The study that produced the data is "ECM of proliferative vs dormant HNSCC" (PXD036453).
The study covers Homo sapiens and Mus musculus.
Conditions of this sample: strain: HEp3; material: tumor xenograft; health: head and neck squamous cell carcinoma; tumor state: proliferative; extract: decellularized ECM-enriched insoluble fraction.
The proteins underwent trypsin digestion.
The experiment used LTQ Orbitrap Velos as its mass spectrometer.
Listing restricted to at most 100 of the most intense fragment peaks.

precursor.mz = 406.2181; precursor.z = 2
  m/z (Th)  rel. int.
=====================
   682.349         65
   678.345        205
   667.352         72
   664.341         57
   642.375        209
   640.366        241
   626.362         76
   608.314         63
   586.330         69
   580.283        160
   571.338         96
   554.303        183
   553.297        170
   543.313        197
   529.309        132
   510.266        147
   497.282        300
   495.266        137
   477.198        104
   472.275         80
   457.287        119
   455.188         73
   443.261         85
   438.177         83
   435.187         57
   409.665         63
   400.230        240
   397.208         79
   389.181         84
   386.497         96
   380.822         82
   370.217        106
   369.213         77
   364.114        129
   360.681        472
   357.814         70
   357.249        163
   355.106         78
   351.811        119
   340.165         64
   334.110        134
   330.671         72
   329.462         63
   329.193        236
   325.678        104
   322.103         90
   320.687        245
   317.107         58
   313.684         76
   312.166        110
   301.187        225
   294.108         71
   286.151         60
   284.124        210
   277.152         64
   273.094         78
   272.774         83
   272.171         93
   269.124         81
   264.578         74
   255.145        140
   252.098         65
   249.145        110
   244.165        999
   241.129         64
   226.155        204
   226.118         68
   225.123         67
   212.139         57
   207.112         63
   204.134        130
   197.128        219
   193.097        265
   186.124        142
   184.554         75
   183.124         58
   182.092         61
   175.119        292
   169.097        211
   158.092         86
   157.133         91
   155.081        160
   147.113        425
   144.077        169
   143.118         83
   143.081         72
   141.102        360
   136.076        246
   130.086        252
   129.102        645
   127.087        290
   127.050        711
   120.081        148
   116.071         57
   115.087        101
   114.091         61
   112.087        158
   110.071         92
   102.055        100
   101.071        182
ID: [Carbamidomethyl]-NPADLPK
Certainty: 0.85
Elemental formula: C35H58N10O12
Error: -2.4 ppm
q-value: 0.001
Precursor neutral mass: 810.422 Da
Residues the ladder does not order: none
Labelled peaks:
y1: 147.113
y2: 244.165
y3: 357.249
y4: 472.275
y5: 543.313
y6: 640.366
y6 2+: 320.687
b2: 269.124
b3: 340.165
b4: 455.188
y1-H2O: 129.102
y1-NH3: 130.086
y2-H2O: 226.155
b2-NH3: 252.098
a1: 144.077
a2: 241.129
a3: 312.166
int(PAD): 284.124
int(PADL): 397.208